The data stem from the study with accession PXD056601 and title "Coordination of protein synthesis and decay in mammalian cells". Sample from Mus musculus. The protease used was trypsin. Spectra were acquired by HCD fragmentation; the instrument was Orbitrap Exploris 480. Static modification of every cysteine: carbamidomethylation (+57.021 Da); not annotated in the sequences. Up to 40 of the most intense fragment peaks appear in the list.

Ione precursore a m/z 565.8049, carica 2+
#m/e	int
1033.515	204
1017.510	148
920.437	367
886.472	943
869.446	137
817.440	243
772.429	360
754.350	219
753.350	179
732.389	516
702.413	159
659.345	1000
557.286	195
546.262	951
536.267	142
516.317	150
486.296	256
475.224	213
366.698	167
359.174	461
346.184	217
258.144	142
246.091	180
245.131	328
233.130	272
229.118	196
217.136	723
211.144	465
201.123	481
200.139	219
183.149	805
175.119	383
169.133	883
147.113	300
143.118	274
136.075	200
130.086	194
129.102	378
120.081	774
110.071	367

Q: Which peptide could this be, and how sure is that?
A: LMNLLAENGR (confidence 0.99)

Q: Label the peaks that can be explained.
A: 175.119 -> y1 | 217.136 -> a2 | 245.131 -> b2 | 246.091 -> internal MN | 346.184 -> y3 | 359.174 -> b3 | 475.224 -> y4 | 546.262 -> y5 | 557.286 -> precursor-NH3++ | 659.345 -> y6 | 772.429 -> y7 | 869.446 -> y8-NH3 | 886.472 -> y8 | 1017.510 -> y9

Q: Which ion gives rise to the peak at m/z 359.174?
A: The peak at m/z 359.174 is b3: the first 3 residues (LMN), charge 1+.